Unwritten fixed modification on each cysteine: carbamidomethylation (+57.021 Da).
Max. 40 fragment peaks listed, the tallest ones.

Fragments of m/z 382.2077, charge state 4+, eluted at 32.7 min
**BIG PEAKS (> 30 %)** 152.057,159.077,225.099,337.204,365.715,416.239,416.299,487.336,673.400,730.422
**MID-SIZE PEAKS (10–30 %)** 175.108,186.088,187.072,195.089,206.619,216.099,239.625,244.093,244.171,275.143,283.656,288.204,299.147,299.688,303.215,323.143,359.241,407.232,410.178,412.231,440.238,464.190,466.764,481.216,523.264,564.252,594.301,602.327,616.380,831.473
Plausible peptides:
* LSHGQATTGGEALRK (very high)
Chemical formula: C63H108N22O22
Monoisotopic mass: 1524.8009 Da
Explained intensity: 74%
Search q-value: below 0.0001
Protein: ABC transporter, permease protein, HisMQ family (SPO1305, Q5LTV7)
Taxon: Ruegeria pomeroyi
Precursor neutral mass: 1524.802 Da
Order not shown by the fragments: L1-Q5, R14-K15
Fragment assignments:
m/z 159.077: int. TG
m/z 186.088: int. GQ
m/z 187.072: int. GE
m/z 195.089: int. HG
m/z 216.099: int. TGG
m/z 225.099: int. SH
m/z 244.093: int. GGE
m/z 244.171: y4++
m/z 299.688: y5-H2O++
m/z 303.215: y2
m/z 337.204: y6++
m/z 365.715: y7++
m/z 407.232: y8-H2O++
m/z 410.178: int. SHGQ
m/z 416.239: y8++
m/z 416.299: y3
m/z 466.764: y9++
m/z 487.336: y4
m/z 523.264: b5
m/z 594.301: b6
m/z 616.380: y5
m/z 673.400: y6
m/z 730.422: y7
m/z 831.473: y8

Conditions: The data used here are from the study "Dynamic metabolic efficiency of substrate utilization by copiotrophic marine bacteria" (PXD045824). Species in the dataset: Alteromonas macleodii and Ruegeria pomeroyi DSS-3. Sample conditions: strain: DSS-3; material: cells; medium: glucose + acetate. The proteins underwent trypsin digestion. Instrument | Orbitrap Fusion.